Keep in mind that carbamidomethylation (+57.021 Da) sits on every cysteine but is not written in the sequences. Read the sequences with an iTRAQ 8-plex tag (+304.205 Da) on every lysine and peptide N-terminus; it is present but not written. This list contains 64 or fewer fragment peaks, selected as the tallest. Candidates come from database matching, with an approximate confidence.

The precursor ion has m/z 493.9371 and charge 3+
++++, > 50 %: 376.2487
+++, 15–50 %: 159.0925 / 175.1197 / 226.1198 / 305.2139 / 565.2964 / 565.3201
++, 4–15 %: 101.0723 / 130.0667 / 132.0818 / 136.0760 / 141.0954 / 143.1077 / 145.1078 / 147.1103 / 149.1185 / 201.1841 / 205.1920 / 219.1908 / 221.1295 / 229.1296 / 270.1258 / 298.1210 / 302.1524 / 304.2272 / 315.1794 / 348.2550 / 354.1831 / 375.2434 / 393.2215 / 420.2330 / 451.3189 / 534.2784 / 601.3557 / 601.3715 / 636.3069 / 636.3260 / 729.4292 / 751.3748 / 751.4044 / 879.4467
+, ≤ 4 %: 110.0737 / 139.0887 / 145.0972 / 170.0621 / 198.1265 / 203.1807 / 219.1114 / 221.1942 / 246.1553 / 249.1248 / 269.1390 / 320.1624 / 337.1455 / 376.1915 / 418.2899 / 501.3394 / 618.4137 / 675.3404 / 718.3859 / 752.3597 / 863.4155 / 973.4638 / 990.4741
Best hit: APQQWATFAR
P(correct): 99%
Elemental formula: C61[13C]7H102N19[15N]O17
Calculated monoisotopic mass: 1478.7937 Da
Error: -2.9 ppm
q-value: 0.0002
Source protein: Mitochondrial ribosomal protein L13 (MRPL13, A0ABI7XYK1)
Protein positions: 7-16
Protein's organism: Felis catus
Fragment matches: 376.2487 = b1 | 159.0925 = W immonium | 305.2139 = tag ion | 565.3201 = y5 | 175.1197 = y1 | 226.1198 = internal PQ | 751.3748 = y6 | 879.4467 = y7 | 229.1296 = y2-NH3 | 348.2550 = a1 | 221.1295 = internal TF-CO | 393.2215 = y3 | 601.3557 = b3 | 729.4292 = b4 | 376.1915 = y6++ | 320.1624 = internal ATF | 246.1553 = y2 | 249.1248 = internal TF | 219.1114 = internal FA | 990.4741 = y8-NH3

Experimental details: The sample was obtained from Felis catus. Digest: trypsin. The peptides were measured on TripleTOF 5600.